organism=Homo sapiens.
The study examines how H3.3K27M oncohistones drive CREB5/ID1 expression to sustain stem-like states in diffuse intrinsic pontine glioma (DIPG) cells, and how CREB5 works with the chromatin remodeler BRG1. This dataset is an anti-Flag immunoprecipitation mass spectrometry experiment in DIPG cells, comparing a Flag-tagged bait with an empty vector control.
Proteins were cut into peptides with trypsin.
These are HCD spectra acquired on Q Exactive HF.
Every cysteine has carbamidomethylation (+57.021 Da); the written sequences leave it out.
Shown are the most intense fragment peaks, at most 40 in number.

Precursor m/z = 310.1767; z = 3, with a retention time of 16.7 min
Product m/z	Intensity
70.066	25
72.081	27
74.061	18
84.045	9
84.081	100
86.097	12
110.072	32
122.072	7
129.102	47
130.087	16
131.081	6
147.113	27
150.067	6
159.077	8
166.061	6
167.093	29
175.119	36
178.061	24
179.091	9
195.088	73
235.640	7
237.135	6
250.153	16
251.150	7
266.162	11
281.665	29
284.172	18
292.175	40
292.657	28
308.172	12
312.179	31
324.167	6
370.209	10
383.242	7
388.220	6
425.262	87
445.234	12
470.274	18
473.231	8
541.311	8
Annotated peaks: 147.113 y1 +K; 74.061 y1(2+); 284.172 y2 +H; 383.242 y3 +V; 470.274 y4 +S; 235.640 y4(2+); 541.311 y5 +A; 388.220 b4; 129.102 y1-18; 130.087 y1-17; 266.162 y2-18; 370.209 b4-18; 324.167 internal SVH; 72.081 V immonium; 84.081 K-17 immonium; 110.072 H immonium
Match: KTGTASVHK [strong, 90%]
Mods: none
Calculated monoisotopic mass: 927.5138 Da
Precursor mass error: -5.9 ppm
Cleavages seen: 5 of 8
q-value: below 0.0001
Organism: Homo sapiens
Order not shown by the fragments: K1-T4